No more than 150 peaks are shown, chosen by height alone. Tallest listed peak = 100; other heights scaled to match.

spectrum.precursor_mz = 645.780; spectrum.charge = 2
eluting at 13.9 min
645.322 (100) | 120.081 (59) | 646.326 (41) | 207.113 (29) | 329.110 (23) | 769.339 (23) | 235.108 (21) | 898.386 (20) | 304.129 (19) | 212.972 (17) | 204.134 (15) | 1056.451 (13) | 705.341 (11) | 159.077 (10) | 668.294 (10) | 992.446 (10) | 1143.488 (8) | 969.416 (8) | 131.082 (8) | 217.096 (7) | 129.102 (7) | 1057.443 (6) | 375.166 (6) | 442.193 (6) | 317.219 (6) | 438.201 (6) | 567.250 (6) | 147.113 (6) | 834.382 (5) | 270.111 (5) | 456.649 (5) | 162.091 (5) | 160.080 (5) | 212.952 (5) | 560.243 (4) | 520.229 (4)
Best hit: FSSAETTEM(+15.99)SGK
Reliability: 99%
Mods: oxidation on M9
Intensity explained: 55%
Backbone bonds with an ion: 10 of 11
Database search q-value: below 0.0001
Protein: Dehydrogenase/reductase (SDR family) member 1 (DHRS1, Q2KIS4)
Protein positions: 222-233
Measured neutral mass: 1289.545 Da
Order not shown by the fragments: M9-S10
Ion assignments: 147.11: y1+ | 204.13: y2+ | 438.20: y4+ | 567.25: y5+ | 668.29: y6+ | 769.34: y7+ | 898.39: y8+ | 969.42: y9+ | 1056.45: y10+ | 1143.49: y11+ | 235.11: b2+ | 129.10: y1-H2O+ | 705.34: y7-CH4SO+ | 834.38: y8-CH4SO+ | 217.10: b2-H2O+ | 304.13: b3-H2O+ | 375.17: b4-H2O+ | 207.11: a2+ | 131.08: int SA-CO | 159.08: int SA | 120.08: F immonium

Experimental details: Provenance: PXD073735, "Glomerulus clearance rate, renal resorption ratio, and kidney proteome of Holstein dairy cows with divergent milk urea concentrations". Derived from Bos taurus. Conditions of this sample: strain: German Holstein; material: kidney cortex and medulla; medium: total mixed ration, 15% crude protein. The digesting enzyme was trypsin. Instrument | Q Exactive HF.